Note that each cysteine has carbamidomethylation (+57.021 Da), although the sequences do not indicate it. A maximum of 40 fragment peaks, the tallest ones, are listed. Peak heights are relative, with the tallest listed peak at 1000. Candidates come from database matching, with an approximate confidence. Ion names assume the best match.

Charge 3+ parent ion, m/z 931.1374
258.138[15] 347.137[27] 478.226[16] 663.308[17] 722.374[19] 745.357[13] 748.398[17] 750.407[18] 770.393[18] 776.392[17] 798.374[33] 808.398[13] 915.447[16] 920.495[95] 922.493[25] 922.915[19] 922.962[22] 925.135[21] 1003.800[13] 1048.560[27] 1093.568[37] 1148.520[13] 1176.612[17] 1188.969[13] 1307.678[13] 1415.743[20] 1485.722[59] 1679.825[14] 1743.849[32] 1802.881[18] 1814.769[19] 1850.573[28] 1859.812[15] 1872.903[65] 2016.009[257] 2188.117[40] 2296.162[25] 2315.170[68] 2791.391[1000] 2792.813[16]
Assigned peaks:
2016.009 → y(16)
2315.170 → y(19)
663.308 → b(6)
776.392 → b(7)
925.135 → precursor-H2O³⁺
2791.391 → precursor
Possible peptides: {"YEALGEIITRYVYELLESDCNLK": "60%"}

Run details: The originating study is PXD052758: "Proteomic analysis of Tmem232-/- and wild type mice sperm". The biological material was derived from Mus musculus. Recorded for this sample: material: sperm from caudal epididymis; time: 8 weeks old; multiplexed genotypes: Tmem232 knockout and wild type. Peptides were generated by digestion with trypsin. Acquisition instrument: timsTOF Pro. These are deconvoluted peaks, so an ion of higher charge, the precursor included, can appear at its 1+ m/z.